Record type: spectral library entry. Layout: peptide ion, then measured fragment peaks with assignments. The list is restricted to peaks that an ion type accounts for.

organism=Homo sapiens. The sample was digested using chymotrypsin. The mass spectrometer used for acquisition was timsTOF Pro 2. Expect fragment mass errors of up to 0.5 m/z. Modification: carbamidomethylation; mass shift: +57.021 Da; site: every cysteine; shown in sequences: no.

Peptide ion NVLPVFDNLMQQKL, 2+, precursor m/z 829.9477
214.16 85 b2;
327.24 257 b3;
424.28 92 b4;
647.37 163 y5;
666.87 1000 y11²⁺;
723.41 173 y12²⁺;
760.44 128 y6;
874.48 117 y7;
989.51 126 y8;
1136.56 154 y9;
1137.57 72 y9 iso1;
1332.66 156 y11
P(correct): 99%

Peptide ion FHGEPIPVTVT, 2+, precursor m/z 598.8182
285.16 44 b2;
302.20 44 y3-H2O;
389.73 105 b7²⁺;
439.26 84 b8²⁺;
471.23 134 b4;
472.23 50 b4 iso1;
498.32 26 y5-H2O;
516.33 156 y5;
568.27 74 b5;
589.83 107 precursor-H2O²⁺;
653.36 111 a6;
681.35 1000 b6;
682.36 318 b6 iso1;
849.46 28 a8;
877.46 252 b8;
878.46 83 b8 iso1;
960.49 401 b9-H2O;
961.50 201 b9-H2O iso1;
978.50 265 b9;
979.50 142 b9 iso1
P(correct): 99%

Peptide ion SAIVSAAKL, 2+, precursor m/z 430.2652
260.23 97 y2;
272.19 25 b3;
331.26 44 y3;
371.26 92 b4;
402.30 26 y4;
472.31 28 y5-NH3;
489.33 707 y5;
490.33 239 y5 iso1;
570.38 41 y6-H2O;
588.40 1000 y6;
589.40 308 y6 iso1;
683.46 33 y7-H2O;
701.47 420 y7;
702.47 252 y7 iso1
P(correct): 99%

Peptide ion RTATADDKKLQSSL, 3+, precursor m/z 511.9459
312.20 96 b3-NH3;
430.27 202 b4 or b8²⁺;
434.25 68 y4;
459.79 149 y8²⁺;
494.29 99 b9²⁺;
501.31 331 b5;
502.30 115 b5 iso1;
506.30 201 precursor-H2O³⁺;
508.32 65 y9-H2O²⁺;
550.83 232 b10²⁺;
598.33 143 b6-H2O;
614.87 162 b11²⁺;
616.33 1000 b6;
617.33 119 b6 iso1;
658.37 99 b12²⁺ or y6-NH3;
675.42 89 y6;
701.88 221 b13²⁺;
731.34 471 b7;
732.34 186 b7 iso1;
803.50 115 y7;
859.43 264 b8;
860.43 72 b8 iso1
P(correct): 99%

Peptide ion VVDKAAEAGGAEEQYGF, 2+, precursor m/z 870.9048
386.20 665 y3;
387.21 136 y3 iso1;
495.32 124 b5-H2O;
513.33 152 b5;
514.25 348 y4;
515.26 114 y4 iso1;
584.36 557 b6;
585.37 271 b6 iso1;
614.32 312 b13²⁺;
626.27 116 y5-NH3;
643.29 280 y5;
678.34 477 b14²⁺;
713.40 907 b7;
714.40 242 b7 iso1;
759.87 1000 b15²⁺;
772.33 434 y6;
784.43 548 b8;
841.45 170 b9;
900.37 178 y8;
939.39 156 y9-H2O;
957.40 265 y9;
969.50 179 b11;
1028.42 246 y10
P(correct): 99%